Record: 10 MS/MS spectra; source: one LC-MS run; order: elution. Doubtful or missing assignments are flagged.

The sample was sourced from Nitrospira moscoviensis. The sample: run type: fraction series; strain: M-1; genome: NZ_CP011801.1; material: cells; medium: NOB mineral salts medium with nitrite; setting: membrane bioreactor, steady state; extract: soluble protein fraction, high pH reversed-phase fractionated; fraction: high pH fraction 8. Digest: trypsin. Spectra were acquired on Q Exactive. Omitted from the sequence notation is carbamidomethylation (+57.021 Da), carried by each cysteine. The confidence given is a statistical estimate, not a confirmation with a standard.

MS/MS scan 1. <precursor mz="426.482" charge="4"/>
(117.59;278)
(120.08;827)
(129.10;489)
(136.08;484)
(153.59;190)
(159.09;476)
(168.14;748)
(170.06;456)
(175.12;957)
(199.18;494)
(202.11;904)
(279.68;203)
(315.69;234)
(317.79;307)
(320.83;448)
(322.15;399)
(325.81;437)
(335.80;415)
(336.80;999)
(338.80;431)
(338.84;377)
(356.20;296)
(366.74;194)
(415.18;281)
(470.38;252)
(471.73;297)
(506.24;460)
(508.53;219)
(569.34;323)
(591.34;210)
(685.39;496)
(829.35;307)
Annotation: y(1) = 175.12, y(4) = 506.24, y(5)(2+) = 322.15, y(7)(2+) = 415.18, b(2)(2+) = 129.10, imm. Y = 136.08
ID: KKYNLLIGEHMAER picked at isotope +1
Assignment confidence: 0.90
Runners-up: none

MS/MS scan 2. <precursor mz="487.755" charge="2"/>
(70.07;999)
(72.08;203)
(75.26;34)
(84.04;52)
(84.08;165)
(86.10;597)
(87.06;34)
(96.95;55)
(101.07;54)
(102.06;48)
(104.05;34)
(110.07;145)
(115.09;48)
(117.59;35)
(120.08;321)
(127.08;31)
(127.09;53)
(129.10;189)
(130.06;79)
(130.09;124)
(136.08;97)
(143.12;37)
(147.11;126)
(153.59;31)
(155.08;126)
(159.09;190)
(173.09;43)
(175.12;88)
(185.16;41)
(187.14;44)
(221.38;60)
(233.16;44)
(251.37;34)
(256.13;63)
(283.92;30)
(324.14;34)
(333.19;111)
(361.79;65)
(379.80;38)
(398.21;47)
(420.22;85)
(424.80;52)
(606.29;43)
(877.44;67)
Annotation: y(1) = 147.11, y(2) = 333.19, y(3) = 420.22, b(2) = 155.08, b(3) = 256.13, y(1)-18 = 129.10, y(1)-17 = 130.09, a(2) = 127.09, imm. P = 70.07, imm. K-17 = 84.08, imm. L/I = 86.10, imm. W = 159.09
ID: PGTLWSWK
Assignment confidence: 0.99
Runners-up: none

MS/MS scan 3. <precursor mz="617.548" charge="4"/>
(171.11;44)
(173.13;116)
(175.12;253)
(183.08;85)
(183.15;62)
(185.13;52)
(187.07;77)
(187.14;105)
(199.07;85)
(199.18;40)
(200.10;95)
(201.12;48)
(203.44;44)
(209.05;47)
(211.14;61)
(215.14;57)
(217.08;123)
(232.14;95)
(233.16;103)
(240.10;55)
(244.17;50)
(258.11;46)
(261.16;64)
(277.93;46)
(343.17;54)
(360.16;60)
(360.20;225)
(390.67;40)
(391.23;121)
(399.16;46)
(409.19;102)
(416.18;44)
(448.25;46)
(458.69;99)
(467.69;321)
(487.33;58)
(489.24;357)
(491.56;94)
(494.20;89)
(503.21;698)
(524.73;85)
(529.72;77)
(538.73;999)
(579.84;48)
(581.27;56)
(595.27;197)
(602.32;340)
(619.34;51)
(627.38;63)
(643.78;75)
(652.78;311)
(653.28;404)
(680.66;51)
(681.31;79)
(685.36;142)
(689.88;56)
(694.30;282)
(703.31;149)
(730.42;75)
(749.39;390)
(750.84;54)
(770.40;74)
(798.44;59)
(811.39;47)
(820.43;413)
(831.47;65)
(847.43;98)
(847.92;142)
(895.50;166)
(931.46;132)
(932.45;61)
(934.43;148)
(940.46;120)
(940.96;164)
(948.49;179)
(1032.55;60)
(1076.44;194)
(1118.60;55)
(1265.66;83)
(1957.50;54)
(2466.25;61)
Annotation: y(1) = 175.12, y(2) = 232.14, y(3) = 360.20, y(4) = 489.24, y(5) = 602.32, y(6) = 749.39, y(7) = 820.43, y(8) = 948.49, y(17)(2+) = 932.45, b(3) = 409.19, b(8)(2+) = 467.69, b(9)(2+) = 503.21, b(10) = 1076.44, b(10)(2+) = 538.73, b(11)(2+) = 595.27, b(12)(2+) = 652.78, b(13)(2+) = 703.31, y(3)-17 = 343.17, y(8)-17 = 931.46, b(8)-18(2+) = 458.69, b(9)-18(2+) = 494.20, b(10)-18(2+) = 529.72, b(12)-18(2+) = 643.78, b(13)-18(2+) = 694.30, b(14)-18(2+) = 750.84, internal-AI = 185.13, internal-DA = 187.07, internal-TL-28 = 187.14, internal-DT-18 = 199.07, internal-QA = 200.10, internal-TL = 215.14, internal-DT = 217.08, internal-FL-28 = 233.16, internal-EQ-18 = 240.10, internal-EQ = 258.11, internal-FL = 261.16, b(12)(2+) M+1 = 653.28
ID: RHDHGDTDAAIDTLQAFLEQGR picked at isotope +1
Assignment confidence: 0.99
Runners-up: none

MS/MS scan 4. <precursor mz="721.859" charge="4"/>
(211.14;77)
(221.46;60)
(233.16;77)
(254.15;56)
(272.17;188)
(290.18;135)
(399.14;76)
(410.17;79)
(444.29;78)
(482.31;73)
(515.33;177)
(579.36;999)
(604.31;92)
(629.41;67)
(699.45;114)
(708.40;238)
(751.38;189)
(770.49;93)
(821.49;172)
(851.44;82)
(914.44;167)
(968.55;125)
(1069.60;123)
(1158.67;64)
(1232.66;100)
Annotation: y(4) = 444.29, y(5) = 515.33, y(7) = 699.45, y(8) = 770.49
ID: HFCWHVYKPLDDAAMNQAALALVGR picked at isotope +1
Assignment confidence: 0.60
Runners-up: none

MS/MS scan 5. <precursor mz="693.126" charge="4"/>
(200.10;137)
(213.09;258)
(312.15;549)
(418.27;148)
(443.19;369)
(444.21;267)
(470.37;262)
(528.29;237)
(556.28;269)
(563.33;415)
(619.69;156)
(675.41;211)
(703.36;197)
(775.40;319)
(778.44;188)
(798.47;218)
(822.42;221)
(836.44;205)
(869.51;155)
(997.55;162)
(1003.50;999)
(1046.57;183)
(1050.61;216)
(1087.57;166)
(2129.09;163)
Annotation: y(4) = 563.33, y(6) = 775.40, y(8) = 1003.50, y(14)(2+) = 836.44, b(8) = 798.47, b(9) = 869.51, b(10) = 997.55, internal-VPD = 312.15, internal-PDVM = 443.19, internal-PDVMI = 556.28
ID: AKATLEIAAQVPDVMIIPMPDYRPK picked at isotope +2
Assignment confidence: 0.90
Runners-up: none

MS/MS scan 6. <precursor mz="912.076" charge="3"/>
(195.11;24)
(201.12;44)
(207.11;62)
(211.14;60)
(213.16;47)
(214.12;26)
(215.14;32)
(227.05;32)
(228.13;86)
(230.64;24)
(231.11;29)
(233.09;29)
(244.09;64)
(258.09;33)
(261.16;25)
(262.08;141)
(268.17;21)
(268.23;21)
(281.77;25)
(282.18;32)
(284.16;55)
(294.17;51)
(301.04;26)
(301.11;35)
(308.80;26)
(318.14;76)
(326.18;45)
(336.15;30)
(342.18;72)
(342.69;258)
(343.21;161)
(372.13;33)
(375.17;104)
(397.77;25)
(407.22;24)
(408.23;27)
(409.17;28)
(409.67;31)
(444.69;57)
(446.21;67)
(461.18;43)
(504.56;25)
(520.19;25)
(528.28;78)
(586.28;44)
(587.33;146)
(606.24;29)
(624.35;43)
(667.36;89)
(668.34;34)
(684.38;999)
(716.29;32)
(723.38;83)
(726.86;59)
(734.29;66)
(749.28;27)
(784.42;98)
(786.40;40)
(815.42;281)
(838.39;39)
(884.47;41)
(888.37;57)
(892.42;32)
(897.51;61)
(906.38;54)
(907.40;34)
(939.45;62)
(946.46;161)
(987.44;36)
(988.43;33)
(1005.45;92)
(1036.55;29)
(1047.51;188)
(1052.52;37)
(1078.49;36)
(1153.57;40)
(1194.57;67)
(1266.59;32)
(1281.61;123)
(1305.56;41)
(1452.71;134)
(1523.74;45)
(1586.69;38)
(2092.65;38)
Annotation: y(3) = 343.21, y(5) = 587.33, y(5)(2+) = 294.17, y(6) = 684.38, y(6)(2+) = 342.69, y(7) = 815.42, y(8) = 946.46, y(9) = 1047.51, y(10) = 1194.57, y(11) = 1281.61, b(2) = 262.08, b(3) = 375.17, b(4) = 446.21, b(5) = 606.24, b(6) = 734.29, b(8) = 906.38, b(9) = 1005.45, b(12) = 1305.56, y(3)-17 = 326.18, y(6)-17 = 667.36, b(6)-18 = 716.29, b(8)-18 = 888.37, b(9)-18 = 987.44, b(9)-17 = 988.43, internal-PP = 195.11, internal-VQ = 228.13, internal-TM = 233.09, internal-QD = 244.09, internal-QDG = 301.11, internal-SFT-18 = 318.14, internal-SFT = 336.15, internal-PPF = 342.18
ID: TCLACQTAVQDGM(+15.99)SFTMMPPFPAR picked at isotope +1
Assignment confidence: 0.90
Runners-up: none

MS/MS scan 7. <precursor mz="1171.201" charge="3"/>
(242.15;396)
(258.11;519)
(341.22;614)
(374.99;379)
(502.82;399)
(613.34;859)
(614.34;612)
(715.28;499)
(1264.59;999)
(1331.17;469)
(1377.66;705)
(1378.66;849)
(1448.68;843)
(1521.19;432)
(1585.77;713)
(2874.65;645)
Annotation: y(5) = 613.34, y(11) = 1264.59, y(12) = 1377.66, y(14) = 1585.77, b(3) = 341.22, y(12) M+1 = 1378.66
ID: VLQESYDCYFFVADWHALSTNYADTSHIR picked at isotope +3
Assignment confidence: 0.60
Runners-up: none

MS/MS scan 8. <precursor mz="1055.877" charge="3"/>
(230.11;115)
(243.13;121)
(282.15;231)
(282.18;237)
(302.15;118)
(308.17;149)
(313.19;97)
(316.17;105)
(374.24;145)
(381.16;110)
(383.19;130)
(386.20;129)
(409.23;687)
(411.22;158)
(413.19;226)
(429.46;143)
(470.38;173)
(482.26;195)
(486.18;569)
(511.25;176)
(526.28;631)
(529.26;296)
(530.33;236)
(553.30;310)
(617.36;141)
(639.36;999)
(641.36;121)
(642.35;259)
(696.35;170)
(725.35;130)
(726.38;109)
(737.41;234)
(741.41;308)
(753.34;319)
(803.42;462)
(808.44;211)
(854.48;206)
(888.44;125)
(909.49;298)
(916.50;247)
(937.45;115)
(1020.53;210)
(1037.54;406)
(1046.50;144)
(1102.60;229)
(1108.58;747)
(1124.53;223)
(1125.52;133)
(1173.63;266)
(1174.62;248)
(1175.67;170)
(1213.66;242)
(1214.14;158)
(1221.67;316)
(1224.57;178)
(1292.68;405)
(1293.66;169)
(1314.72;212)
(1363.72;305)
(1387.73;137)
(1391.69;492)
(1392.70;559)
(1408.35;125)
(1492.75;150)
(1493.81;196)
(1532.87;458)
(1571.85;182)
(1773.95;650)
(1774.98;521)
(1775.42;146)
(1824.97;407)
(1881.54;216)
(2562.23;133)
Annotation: y(3) = 409.23, y(6) = 737.41, y(7) = 808.44, y(8) = 909.49, y(9) = 1037.54, y(10) = 1108.58, y(11) = 1221.67, y(13) = 1363.72, y(17) = 1773.95, b(4) = 413.19, b(5) = 526.28, b(6) = 639.36, b(11) = 1124.53, b(14) = 1391.69, b(14)(2+) = 696.35, y(9)-17 = 1020.53, internal-PAL = 282.18, internal-HGI = 308.17, internal-IAQ = 313.19, internal-DPAV = 383.19, internal-PALE = 411.22, internal-PALEA = 482.26, internal-PESGD = 486.18, internal-PALEAA = 553.30, b(14) M+1 = 1392.70
ID: FAHGIIPESGDPAVPALEAAIAQTAQSLPHR picked at isotope +1
Assignment confidence: 0.90
Runners-up: none

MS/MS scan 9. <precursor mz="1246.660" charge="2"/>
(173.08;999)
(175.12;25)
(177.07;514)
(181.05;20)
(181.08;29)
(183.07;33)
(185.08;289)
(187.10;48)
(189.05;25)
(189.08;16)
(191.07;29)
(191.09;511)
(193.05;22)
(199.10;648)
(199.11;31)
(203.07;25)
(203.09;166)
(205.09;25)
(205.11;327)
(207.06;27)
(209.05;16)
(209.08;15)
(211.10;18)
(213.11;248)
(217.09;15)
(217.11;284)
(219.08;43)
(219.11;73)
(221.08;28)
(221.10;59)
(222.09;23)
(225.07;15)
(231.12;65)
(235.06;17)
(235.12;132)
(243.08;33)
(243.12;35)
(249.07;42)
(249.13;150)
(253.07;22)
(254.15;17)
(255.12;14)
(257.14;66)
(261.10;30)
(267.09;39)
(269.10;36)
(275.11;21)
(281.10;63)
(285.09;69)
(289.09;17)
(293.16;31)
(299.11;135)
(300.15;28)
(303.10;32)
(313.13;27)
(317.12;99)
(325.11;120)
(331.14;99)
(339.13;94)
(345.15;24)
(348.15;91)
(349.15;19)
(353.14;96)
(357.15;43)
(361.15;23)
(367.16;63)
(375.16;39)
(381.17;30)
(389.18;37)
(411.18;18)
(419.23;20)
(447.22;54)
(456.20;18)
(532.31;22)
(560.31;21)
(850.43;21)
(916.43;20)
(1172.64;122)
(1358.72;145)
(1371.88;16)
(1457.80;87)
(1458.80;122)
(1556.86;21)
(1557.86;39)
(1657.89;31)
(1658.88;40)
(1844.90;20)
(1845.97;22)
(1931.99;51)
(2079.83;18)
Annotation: y(1) = 175.12, y(10) = 1172.64, y(11) = 1358.72, y(12) = 1457.80, y(13) = 1556.86, b(2) = 219.11, b(3) = 348.15, b(4) = 447.22, b(9)-18 = 916.43, a(4) = 419.23, y(12) M+1 = 1458.80, y(13) M+1 = 1557.86
ID: FAEVLSDATVVWPLLMMGLLER picked at isotope +2
Assignment confidence: 0.90
Runners-up: none

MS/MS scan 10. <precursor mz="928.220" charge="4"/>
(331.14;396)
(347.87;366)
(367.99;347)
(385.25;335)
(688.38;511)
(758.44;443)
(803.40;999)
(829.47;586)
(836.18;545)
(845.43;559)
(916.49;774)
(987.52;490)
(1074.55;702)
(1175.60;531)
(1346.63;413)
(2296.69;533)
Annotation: y(7) = 758.44, y(8) = 829.47, y(10) = 1074.55, y(11) = 1175.60
ID: ISLDVSGMDLATNM(+15.99)ALMGAIGAITGLTNMAALEQAVK picked at isotope +2
Assignment confidence: 0.20
Runners-up: ISLDVSGMDLATNMALM(+15.99)GAIGAITGLTNMAALEQAVK picked at isotope +2 (0.20); ISLDVSGM(+15.99)DLATNMALMGAIGAITGLTNMAALEQAVK picked at isotope +2 (0.15)